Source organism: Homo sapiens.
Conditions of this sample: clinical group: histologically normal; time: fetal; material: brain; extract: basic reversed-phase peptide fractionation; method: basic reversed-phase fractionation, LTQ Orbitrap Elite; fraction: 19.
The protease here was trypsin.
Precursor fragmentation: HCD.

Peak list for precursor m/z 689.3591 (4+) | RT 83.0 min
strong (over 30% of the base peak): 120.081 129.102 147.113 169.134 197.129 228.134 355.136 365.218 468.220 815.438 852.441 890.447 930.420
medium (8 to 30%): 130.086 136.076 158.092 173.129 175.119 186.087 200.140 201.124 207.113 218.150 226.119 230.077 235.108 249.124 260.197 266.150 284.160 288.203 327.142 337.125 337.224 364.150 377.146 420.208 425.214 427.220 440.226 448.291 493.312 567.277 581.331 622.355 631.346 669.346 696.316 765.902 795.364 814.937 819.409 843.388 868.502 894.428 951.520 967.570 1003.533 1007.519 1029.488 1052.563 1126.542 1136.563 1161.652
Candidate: (carb)-SSHLPTEVIEKPPAVPVSFEFSDAK
P(correct): 99%
Modified residues: carbamylation on the N-terminus
Bonds covered: 15 of 24
Organism: Homo sapiens
Measured neutral mass: 2753.407 Da
Residues whose order the peaks leave open: S1-H3, P5-E7, K11-V15, S22-D23
What each peak is: 120.08 is Imm-F, 129.10 is y1-H2O, 130.09 is y1-NH3, 147.11 is y1, 169.13 is int(VP-CO), 197.13 is int(VP), 200.14 is y2-H2O, 201.12 is y2-NH3, 207.11 is int(SF-CO), 218.15 is y2, 235.11 is int(SF), 266.15 is int(PPA), 284.16 is int(PVS), 327.14 is a3, 337.13 is b3-H2O, 355.14 is b3, 364.15 is int(SFE), 365.22 is int(PPAV), 420.21 is y4, 427.22 is int(PTEV), 440.23 is a4, 468.22 is b4, 567.28 is y5, 669.35 is int(PTEVIE), 696.32 is y6, 795.36 is b7, 814.94 is b15++, 843.39 is y7, 894.43 is b8, 930.42 is y8, 1007.52 is b9, 1029.49 is y9, 1126.54 is y10, 1136.56 is b10